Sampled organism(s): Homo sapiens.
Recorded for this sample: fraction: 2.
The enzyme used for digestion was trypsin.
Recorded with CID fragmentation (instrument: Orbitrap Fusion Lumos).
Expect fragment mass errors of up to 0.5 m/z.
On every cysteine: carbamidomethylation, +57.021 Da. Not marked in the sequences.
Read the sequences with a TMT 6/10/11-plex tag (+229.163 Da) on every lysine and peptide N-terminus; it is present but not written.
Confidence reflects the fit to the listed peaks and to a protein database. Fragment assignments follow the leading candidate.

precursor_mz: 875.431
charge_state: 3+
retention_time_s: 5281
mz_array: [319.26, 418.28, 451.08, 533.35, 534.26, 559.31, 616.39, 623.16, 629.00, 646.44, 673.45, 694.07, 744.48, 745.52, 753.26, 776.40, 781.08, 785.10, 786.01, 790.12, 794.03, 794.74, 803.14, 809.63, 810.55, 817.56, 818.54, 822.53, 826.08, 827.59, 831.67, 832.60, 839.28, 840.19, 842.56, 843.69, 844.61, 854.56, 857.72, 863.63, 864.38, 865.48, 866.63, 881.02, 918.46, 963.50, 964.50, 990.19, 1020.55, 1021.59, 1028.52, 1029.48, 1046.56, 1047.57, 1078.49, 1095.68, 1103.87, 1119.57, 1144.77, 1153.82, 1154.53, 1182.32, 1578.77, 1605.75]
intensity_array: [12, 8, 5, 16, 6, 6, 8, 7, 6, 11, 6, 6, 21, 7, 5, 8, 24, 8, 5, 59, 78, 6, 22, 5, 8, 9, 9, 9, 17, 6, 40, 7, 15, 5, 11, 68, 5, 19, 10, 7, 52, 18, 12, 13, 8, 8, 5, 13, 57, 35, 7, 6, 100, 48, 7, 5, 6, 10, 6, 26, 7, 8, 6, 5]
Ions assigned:
319.26,y3
418.28,y4
533.35,y5
534.26,y5 M+1
616.39,b4
646.44,y6
694.07,b11-H2O^2
744.48,b5
745.52,b5 M+1
781.08,y14-H2O^2
790.12,y14^2
794.03,b13-H2O^2
803.14,b13^2
822.53,b14-H2O^2
831.67,b14^2
864.38,y7
865.48,y7 M+1
881.02,b15^2
918.46,b7
963.50,y8
964.50,y8 M+1
990.19,b16^2
1020.55,y9
1021.59,y9 M+1
1028.52,b8-H2O
1046.56,b8 or b17^2
1119.57,y10
1144.77,b19-H2O^2
1153.82,b19^2
1182.32,b20^2
1578.77,y14
Peptide candidates:
1) VASEQSSQPTCTVGVW[+31.9898]IDVGSR, probable, 90%
Molecular formula: C107[13C]4H179N30[15N]O40S | Calculated monoisotopic mass: 2623.2751 Da | Cleavages seen: 13 of 21 | From protein: Cytochrome b-c1 complex subunit 1, mitochondrial (UQCRC1, P31930) | Observed mass: 2623.271 Da | Order taken from the database: V1-E4, P9-T12, S21-R22